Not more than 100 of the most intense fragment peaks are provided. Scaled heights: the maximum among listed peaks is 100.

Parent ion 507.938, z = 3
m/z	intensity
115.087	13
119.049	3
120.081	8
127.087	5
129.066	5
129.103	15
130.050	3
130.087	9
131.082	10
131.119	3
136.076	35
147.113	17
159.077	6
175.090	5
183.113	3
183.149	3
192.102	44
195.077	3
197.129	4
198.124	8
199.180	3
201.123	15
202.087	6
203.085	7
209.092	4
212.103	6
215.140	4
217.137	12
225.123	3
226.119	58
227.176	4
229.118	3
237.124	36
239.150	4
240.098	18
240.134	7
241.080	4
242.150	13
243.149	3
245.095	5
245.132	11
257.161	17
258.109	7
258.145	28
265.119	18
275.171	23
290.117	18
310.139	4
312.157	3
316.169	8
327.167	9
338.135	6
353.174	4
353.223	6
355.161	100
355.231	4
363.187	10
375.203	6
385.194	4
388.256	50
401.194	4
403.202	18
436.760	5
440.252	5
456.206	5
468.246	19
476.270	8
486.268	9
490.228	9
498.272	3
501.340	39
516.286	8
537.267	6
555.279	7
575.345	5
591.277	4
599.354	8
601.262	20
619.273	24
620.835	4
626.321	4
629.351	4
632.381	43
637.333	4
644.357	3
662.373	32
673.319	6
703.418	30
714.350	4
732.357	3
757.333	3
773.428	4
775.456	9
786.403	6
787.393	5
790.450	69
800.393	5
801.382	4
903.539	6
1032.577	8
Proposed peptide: YTPQEISAMILQK
How sure: high, 99%
Could also be: nothing close
Modifications: none
Molecular formula: C68H112N16O21S
Bonds covered: 10 of 12
Taxon: Segatella baroniae
Measured neutral mass: 1520.792 Da
Assignments: 129.103 -> y1-H2O; 130.087 -> y1-NH3; 131.082 -> int(SA-CO); 136.076 -> imm(Y); 147.113 -> y1; 159.077 -> int(SA); 175.090 -> int(AM-CO); 183.113 -> int(IS-H2O); 198.124 -> int(PQ-CO); 199.180 -> int(IL-CO); 201.123 -> int(IS); 203.085 -> int(AM); 217.137 -> int(MI-CO); 226.119 -> int(PQ); 227.176 -> int(IL); 237.124 -> a2; 240.098 -> int(QE-H2O); 242.150 -> int(LQ); 245.132 -> int(MI); 257.161 -> y2-H2O; 258.109 -> int(QE); 258.145 -> y2-NH3; 265.119 -> b2; 275.171 -> y2; 290.117 -> int(SAM); 316.169 -> int(AMI); 327.167 -> int(TPQ); 355.161 -> int(PQE); 388.256 -> y3; 403.202 -> int(ISAM); 456.206 -> int(TPQE); 468.246 -> int(PQEI); 490.228 -> b4; 501.340 -> y4; 555.279 -> int(PQEIS); 591.277 -> a5; 601.262 -> b5-H2O; 619.273 -> b5; 620.835 -> y11-NH3^2+; 629.351 -> y11^2+; 632.381 -> y5; 703.418 -> y6; 714.350 -> b6-H2O; 732.357 -> b6; 773.428 -> y7-NH3; 790.450 -> y7; 801.382 -> b7-H2O; 903.539 -> y8; 1032.577 -> y9

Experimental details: The sample comes from Segatella baroniae B14. Digestion: trypsin. Spectra from Q Exactive HF, fragmentation method HCD.